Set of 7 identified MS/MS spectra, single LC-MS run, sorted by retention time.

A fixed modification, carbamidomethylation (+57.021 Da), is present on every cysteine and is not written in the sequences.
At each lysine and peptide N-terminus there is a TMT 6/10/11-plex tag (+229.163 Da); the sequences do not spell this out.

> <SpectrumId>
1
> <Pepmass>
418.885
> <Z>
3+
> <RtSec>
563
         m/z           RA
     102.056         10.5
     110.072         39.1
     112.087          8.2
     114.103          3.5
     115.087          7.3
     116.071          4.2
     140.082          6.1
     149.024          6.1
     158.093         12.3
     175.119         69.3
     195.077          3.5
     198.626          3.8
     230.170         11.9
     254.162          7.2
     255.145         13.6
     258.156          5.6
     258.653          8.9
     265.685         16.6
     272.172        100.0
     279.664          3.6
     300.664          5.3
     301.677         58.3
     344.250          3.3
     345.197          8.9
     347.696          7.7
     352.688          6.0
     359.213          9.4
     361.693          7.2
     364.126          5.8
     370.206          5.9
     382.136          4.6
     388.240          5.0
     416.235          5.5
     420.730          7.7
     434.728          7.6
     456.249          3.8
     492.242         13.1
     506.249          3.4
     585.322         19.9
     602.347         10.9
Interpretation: RTDHEDPR, probability 0.99
Chemical formula: C48[13C]4H84N17[15N]O18
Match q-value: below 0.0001
Peak annotations: y2 = 272.172, y1 = 175.119, b3++ = 301.677, imm. H = 110.072, b3-NH3 = 585.322, y2-NH3 = 255.145, b6++ = 492.242, y1-NH3 = 158.093, intact tag = 230.170, b3 = 602.347, imm. E = 102.056, imm. R-NH3 = 112.087, b5++ = 434.728, y2-H2O = 254.162, b4-NH3++ = 361.693, b4++ = 370.206, DHE-H2O internal = 364.126, DHE internal = 382.136

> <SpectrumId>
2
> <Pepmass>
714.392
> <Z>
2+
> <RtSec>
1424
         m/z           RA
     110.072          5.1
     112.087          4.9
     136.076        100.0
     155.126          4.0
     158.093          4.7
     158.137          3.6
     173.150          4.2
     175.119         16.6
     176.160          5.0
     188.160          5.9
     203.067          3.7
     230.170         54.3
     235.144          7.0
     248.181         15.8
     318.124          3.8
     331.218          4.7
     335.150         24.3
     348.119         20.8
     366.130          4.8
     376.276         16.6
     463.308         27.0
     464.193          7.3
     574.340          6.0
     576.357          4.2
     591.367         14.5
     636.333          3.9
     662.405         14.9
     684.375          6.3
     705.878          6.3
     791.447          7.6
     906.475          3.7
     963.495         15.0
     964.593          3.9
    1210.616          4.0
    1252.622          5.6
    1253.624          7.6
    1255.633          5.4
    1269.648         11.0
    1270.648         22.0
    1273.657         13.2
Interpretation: TKFEECR, probability 0.90
Chemical formula: C56[13C]8H104N14[15N]2O18S
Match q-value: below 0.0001
Peak annotations: intact tag = 230.170, y2 = 335.150, y1 = 175.119, y3 = 464.193, prec-NH3++ = 705.878, imm. R-NH3 = 112.087, b1 = 331.218, y1-NH3 = 158.093, b4 = 964.593, y2-NH3 = 318.124

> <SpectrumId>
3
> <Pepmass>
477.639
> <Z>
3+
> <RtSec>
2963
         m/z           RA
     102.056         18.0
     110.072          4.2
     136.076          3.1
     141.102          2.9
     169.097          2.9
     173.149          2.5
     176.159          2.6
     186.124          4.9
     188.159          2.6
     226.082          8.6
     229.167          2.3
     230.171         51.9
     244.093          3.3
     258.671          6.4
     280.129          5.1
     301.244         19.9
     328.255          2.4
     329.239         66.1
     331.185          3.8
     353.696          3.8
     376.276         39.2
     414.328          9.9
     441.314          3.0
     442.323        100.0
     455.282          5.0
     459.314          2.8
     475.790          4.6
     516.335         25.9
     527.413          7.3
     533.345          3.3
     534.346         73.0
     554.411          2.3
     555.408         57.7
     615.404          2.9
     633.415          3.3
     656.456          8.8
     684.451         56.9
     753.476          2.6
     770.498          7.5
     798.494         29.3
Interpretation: VIIENVGTK, probability 0.99
Chemical formula: C59[13C]8H117N13[15N]2O18
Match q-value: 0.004
Peak annotations: b2 = 442.323, y3 = 534.346, b1 = 329.239, b3 = 555.408, b4 = 684.451, intact tag = 230.171, y1 = 376.276, b5 = 798.494, y3-H2O = 516.335, a1 = 301.244, imm. E = 102.056, a2 = 414.328, a4 = 656.456, EN-H2O internal = 226.082, a5 = 770.498, a3 = 527.413, y3-H2O++ = 258.671, EN internal = 244.093, y4 = 633.415, y4-H2O = 615.404, y2-H2O = 459.314

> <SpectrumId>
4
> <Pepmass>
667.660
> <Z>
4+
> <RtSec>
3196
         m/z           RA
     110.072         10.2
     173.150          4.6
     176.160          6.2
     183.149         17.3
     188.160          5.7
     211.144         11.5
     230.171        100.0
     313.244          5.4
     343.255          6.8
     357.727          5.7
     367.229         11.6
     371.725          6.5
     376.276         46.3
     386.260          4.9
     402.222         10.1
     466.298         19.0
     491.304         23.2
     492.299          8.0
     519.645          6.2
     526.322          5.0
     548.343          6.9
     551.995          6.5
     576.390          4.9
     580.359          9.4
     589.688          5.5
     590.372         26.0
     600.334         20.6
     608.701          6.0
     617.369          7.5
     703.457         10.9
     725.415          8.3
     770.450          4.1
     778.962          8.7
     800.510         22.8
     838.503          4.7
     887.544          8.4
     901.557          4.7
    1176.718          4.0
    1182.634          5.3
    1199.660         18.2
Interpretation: LRNELQTDKPITPLVDK, probability 0.99
Chemical formula: C111[13C]12H210N27[15N]3O34
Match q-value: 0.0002
Peak annotations: intact tag = 230.171, y1 = 376.276, y3 = 590.372, y2 = 491.304, y5 = 800.510, b8++ = 600.334, b8 = 1199.660, PI-CO internal = 183.149, PI internal = 211.144, y4 = 703.457, b9++ = 778.962, b4-NH3 = 725.415, b6++ = 492.299, b1 = 343.255, b10+++ = 551.995, b4++ = 371.725, b9+++ = 519.645, b11+++ = 589.688, b8-NH3 = 1182.634, b5-NH3 = 838.503, y6 = 901.557, b9-NH3++ = 770.450

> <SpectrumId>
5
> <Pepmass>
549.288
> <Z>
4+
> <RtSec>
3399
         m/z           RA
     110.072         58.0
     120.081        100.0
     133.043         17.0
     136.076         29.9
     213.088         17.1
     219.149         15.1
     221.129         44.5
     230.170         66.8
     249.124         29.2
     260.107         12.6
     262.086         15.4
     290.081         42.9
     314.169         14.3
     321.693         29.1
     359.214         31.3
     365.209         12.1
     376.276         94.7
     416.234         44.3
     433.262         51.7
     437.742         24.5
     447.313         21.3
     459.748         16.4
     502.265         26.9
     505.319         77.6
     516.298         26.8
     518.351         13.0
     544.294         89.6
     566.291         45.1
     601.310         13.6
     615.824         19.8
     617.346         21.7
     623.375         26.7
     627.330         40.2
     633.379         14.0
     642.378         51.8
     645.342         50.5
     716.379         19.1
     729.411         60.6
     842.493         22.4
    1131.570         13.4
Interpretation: EGQTATFVCELSHEK, probability 0.99
Chemical formula: C89[13C]8H154N22[15N]2O31S
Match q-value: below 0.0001
Peak annotations: imm. F = 120.081, y1 = 376.276, b3 = 544.294, y2 = 505.319, intact tag = 230.170, y4 = 729.411, imm. H = 110.072, y3 = 642.378, b4 = 645.342, y7++ = 566.291, TF-CO internal = 221.129, b2 = 416.234, CE internal = 290.081, b4-H2O = 627.330, b1 = 359.214, TF internal = 249.124, y3++ = 321.693, a3 = 516.298, y5 = 842.493, a4 = 617.346, y8++ = 615.824, b5 = 716.379, imm. C(cam) = 133.043, CE-CO internal = 262.086, y7 = 1131.570, VC internal = 260.107, y4++ = 365.209

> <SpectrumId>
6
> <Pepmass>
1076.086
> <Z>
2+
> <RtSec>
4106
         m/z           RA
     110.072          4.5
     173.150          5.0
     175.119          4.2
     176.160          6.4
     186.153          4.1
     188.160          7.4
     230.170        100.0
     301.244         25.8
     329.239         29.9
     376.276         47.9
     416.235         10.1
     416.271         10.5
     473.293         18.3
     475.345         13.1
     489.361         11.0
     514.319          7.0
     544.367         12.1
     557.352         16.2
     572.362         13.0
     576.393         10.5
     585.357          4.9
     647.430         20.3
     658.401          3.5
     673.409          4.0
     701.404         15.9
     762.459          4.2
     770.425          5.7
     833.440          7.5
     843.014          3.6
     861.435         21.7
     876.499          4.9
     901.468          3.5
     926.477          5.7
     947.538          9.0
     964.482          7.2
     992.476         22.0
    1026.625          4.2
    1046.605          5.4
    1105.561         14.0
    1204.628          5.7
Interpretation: VSGVECMIVANDATVK, probability 0.99
Chemical formula: C86[13C]8H161N21[15N]2O29S2
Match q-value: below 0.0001
Peak annotations: intact tag = 230.170, y1 = 376.276, b1 = 329.239, a1 = 301.244, b7 = 992.476, b6 = 861.435, y4 = 647.430, b3 = 473.293, b5 = 701.404, b8 = 1105.561, y2 = 475.345, b4 = 572.362, a4 = 544.367, y3 = 576.393, b2 = 416.271, y7 = 947.538, a6 = 833.440, a7 = 964.482, b9 = 1204.628, y8 = 1046.605, y6 = 876.499, y5 = 762.459, a5 = 673.409

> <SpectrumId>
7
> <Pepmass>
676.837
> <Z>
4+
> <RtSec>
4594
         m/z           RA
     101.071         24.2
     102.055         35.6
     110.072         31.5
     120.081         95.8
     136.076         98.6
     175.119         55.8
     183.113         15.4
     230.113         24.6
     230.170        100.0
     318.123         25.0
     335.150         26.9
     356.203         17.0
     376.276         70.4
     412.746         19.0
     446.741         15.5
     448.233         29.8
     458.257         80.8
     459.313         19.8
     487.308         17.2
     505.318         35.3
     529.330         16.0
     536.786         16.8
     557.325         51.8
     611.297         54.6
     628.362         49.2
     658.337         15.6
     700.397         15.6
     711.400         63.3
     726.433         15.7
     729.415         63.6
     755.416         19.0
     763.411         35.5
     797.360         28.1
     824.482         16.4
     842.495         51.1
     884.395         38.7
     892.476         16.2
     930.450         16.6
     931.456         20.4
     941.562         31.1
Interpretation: NNVATLVFTQVDSSDSGEYICR, probability 0.99
Chemical formula: C112[13C]4H183N30[15N]O41S
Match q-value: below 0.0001
Peak annotations: intact tag = 230.170, imm. Y = 136.076, imm. F = 120.081, b2 = 458.257, b5 = 729.415, b5-H2O = 711.400, y1 = 175.119, y4 = 611.297, b3 = 557.325, b6 = 842.495, b4 = 628.362, y7 = 884.395, imm. E = 102.055, b7 = 941.562, y3 = 448.233, y6 = 797.360, y2 = 335.150, y2-NH3 = 318.123, TQ internal = 230.113, imm. Q = 101.071, b6-H2O = 824.482, a3 = 529.330

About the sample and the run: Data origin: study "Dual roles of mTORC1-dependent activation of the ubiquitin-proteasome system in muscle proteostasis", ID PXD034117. Species: Mus musculus. Gastrocnemius or tibialis anterior lysed in SDC, trypsin digested, TMT 10-plex labeled, high-pH fractionated into 12 fractions; nanoLC (EASY-nLC 1000, C18, 90 min gradient) on Q Exactive HF, HCD. The sample: material: skeletal muscle. enzyme=trypsin. The instrument was Q Exactive HF.